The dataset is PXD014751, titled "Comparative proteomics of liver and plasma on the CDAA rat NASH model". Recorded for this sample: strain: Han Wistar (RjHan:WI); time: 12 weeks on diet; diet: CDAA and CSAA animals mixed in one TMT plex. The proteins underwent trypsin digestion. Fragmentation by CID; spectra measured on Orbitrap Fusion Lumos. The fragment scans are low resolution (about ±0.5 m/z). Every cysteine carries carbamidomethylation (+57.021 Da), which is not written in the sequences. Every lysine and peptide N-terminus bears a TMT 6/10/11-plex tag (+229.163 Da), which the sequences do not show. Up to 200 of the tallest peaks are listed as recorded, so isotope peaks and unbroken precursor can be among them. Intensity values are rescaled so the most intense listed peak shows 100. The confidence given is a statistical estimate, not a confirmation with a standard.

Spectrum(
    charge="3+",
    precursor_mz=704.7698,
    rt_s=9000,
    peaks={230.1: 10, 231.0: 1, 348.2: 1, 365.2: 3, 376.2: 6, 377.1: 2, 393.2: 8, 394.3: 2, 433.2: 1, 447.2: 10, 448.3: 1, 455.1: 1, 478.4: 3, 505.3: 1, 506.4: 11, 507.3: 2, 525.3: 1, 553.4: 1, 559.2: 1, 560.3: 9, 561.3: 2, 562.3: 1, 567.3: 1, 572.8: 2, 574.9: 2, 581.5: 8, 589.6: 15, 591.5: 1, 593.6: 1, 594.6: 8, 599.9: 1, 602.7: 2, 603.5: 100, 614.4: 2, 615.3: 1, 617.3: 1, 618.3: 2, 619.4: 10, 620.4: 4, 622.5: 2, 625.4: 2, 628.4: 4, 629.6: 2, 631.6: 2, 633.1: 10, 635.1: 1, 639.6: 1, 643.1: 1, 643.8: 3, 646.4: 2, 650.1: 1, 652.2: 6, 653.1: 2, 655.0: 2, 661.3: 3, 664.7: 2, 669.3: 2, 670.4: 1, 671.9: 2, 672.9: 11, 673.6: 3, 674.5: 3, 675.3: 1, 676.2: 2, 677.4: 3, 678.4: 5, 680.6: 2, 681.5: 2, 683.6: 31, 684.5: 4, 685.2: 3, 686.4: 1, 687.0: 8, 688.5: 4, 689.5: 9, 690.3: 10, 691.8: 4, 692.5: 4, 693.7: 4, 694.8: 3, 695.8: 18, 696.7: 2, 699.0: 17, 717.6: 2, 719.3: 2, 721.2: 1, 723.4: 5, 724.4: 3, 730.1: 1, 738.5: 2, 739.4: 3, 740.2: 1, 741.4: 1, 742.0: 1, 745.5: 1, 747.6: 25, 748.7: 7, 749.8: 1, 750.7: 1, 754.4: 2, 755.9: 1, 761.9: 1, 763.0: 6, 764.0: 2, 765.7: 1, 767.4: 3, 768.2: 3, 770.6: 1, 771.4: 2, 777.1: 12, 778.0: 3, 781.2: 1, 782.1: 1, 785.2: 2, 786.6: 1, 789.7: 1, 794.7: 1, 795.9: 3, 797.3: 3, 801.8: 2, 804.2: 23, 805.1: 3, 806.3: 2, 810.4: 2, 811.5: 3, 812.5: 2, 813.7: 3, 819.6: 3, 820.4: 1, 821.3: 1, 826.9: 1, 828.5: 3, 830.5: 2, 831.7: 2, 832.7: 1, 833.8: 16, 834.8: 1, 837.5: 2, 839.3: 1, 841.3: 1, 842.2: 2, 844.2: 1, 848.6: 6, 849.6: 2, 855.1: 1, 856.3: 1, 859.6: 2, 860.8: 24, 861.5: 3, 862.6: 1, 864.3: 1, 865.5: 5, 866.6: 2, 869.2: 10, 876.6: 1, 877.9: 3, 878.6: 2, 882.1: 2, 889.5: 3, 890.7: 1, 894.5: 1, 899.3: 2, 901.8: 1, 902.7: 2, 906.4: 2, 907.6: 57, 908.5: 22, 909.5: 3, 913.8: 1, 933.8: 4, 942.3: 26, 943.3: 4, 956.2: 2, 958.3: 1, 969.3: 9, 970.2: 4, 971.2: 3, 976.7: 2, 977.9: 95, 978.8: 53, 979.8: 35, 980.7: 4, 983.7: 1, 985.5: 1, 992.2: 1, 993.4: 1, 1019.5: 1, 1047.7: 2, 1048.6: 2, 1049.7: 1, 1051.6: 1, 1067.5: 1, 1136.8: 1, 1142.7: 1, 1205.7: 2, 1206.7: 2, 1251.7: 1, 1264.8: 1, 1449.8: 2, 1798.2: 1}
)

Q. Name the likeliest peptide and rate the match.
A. YLLQTKPSYLAK
Match confidence: 0.99

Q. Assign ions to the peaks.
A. 376.2 y1, 447.2 y2, 560.3 y3, 723.4 y4, 907.6 y6, 633.1 y7^2+, 683.6 y8^2+, 804.2 y10^2+, 860.8 y11^2+, 393.2 b1, 506.4 b2, 619.4 b3, 848.6 b5, 603.5 b6^2+, 695.8 b8^2+, 777.1 b9^2+, 833.8 b10^2+, 869.2 b11^2+, 889.5 y6-18, 594.6 b6-18^2+, 365.2 a1, 478.4 a2, 747.6 b4 or y9^2+, 699.0 p-18^3+, 377.1 y1 isotope, 394.3 b1 isotope, 448.3 y2 isotope, 507.3 b2 isotope, 561.3 y3 isotope, 620.4 b3 isotope, 724.4 y4 isotope, 849.6 b5 isotope, 890.7 y6-18 isotope, 908.5 y6 isotope

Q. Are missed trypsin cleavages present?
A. Missed sites: 0.

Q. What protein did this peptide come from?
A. IQ motif containing GTPase activating protein 2 (Iqgap2, A0A8I6AM38), residues 890 to 901.

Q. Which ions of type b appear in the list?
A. b1, b2, b3, b5, b6, b8, b9, b10 and b11.

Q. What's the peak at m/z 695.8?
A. At m/z 695.8 the ion is b8^2+, which denotes the first 8 residues (YLLQTKPS), charge 2+.